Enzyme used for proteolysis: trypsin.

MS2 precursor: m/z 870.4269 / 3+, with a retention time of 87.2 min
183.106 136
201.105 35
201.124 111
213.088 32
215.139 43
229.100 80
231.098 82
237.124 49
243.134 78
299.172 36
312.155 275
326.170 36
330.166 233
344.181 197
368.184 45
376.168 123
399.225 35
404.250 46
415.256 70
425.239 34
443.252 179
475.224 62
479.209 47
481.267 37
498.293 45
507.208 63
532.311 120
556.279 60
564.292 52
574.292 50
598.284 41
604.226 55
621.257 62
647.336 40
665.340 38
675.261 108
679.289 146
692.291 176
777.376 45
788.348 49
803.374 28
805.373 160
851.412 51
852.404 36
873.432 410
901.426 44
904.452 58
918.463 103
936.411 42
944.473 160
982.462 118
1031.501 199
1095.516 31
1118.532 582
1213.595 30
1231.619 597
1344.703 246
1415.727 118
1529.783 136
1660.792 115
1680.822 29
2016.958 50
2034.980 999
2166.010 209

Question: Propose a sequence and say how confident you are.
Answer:
1. VTELMPMFMNAIISSAPEDQKEK | very high

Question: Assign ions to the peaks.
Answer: 201.11 internal-MP-CO, 201.12 b2, 213.09 internal-TE-H2O, 215.14 internal-EL-CO, 229.10 internal-MP, 231.10 internal-TE, 243.13 internal-EL, 299.17 internal-NAI, 312.16 b3-H2O, 326.17 internal-TEL-H2O, 330.17 b3, 344.18 internal-TEL, 376.17 internal-PMF, 404.25 y3, 415.26 a4, 425.24 b4-H2O, 443.25 b4, 475.22 internal-TELM, 507.21 internal-MPMF, 532.31 y4, 556.28 b5-H2O, 574.29 b5, 598.28 internal-PEDQK, 621.26 internal-PMFMN, 647.34 y5, 692.29 internal-PMFMNA, 873.43 y7, 904.45 y16^2+, 944.47 y8, 1031.50 y9, 1118.53 y10, 1213.60 y11-H2O, 1231.62 y11, 1344.70 y12, 1415.73 y13, 1529.78 y14

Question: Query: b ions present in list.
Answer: b2, b3, b4 and b5.